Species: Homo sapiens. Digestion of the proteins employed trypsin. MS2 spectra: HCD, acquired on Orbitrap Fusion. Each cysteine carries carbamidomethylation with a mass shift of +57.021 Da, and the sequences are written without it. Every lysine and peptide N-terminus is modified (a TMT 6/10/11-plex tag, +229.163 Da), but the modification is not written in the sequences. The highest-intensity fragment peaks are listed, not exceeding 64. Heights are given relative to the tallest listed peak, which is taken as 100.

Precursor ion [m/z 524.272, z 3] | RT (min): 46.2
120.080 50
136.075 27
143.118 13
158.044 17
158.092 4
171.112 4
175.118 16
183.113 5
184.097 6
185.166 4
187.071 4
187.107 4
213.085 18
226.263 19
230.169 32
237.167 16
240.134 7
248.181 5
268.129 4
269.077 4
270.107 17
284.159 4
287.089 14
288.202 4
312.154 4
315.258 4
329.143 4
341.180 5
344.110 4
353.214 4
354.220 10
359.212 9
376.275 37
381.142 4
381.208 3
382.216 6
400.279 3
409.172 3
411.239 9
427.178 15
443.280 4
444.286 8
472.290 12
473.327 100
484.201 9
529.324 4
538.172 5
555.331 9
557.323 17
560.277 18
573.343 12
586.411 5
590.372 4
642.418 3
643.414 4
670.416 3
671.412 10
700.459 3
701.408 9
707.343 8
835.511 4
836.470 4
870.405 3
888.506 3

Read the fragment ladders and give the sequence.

A neutral mass of 1569.794 Da follows from the precursor at m/z 524.272 with charge 3+.

The y ladder begins at 19.018 (water plus a proton) and is read from the C-terminus:
y1 175.118: +156.100 = R
y? 560.277: +385.159 = an unread stretch
y? 707.343: +147.066 = F
y? 870.405: +163.062 = Y
The whole peptide (MH+) lies 700.40 above the last y ion, matching an unread stretch

b series, read from the N-terminus, starting from a proton (1.007):
b1 359.212: +358.205 = E with the terminal +229.16
b2 472.290: +113.078 = L/I
b3 573.343: +101.053 = T

Across the two ladders, b 573.343 to the complement of y 870.405: 128.06 = Q

Result: ELTQYF[gap 385.159]R, incomplete where a mass is shown. Leu and Ile weigh the same, so both are written L.

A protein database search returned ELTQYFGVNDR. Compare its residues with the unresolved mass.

385.159: GVND, 385.160 by calculation
Its calculated mass is 1569.799 Da, and the precursor gives 1569.794.

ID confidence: very strong, 99%
Interpreted peaks:
| m/z | ion |
|---|---|
| 120.080 | immonium F |
| 230.169 | cleaved tag |
| 136.075 | immonium Y |
| 560.277 | y5 |
| 175.118 | y1 |
| 472.290 | b2 |
| 573.343 | b3 |
| 359.212 | b1 |
| 555.331 | b3-H2O |
| 707.343 | y6 |
| 158.092 | y1-NH3 |
| 329.143 | int(VND) |
| 870.405 | y7 |